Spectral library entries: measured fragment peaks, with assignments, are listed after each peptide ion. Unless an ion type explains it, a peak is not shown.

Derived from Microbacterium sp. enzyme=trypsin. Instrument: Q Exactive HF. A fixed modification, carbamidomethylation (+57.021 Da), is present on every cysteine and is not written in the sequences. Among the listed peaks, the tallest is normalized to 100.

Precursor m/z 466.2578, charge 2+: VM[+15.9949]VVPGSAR
(72.081 40.5) (immonium V)
(175.119 10.1) (y1)
(219.116 8.5) (a2)
(247.111 77.8) (b2)
(346.178 36.6) (b3)
(487.261 100.0) (y5)
(586.331 30.7) (y6)
(685.404 56.0) (y7)
P(correct): 90%

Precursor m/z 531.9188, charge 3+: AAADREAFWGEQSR
(115.087 30.3) (a2)
(120.081 43.8) (immonium F)
(143.082 19.4) (b2)
(159.092 81.9) (immonium W)
(175.119 13.6) (y1)
(216.098 3.2) (internal QS)
(262.150 5.8) (y2)
(390.207 23.1) (y3)
(472.217 3.7) (internal ADRE)
(519.250 13.8) (y4)
(576.274 100.0) (y5)
(614.287 4.0) (b6)
(657.334 10.8) (a7)
(685.324 25.9) (b7)
(726.334 28.3) (y12++)
(761.853 6.5) (y13++)
(762.354 46.5) (y6)
(804.398 30.7) (a8)
(832.393 52.8) (b8)
P(correct): 99%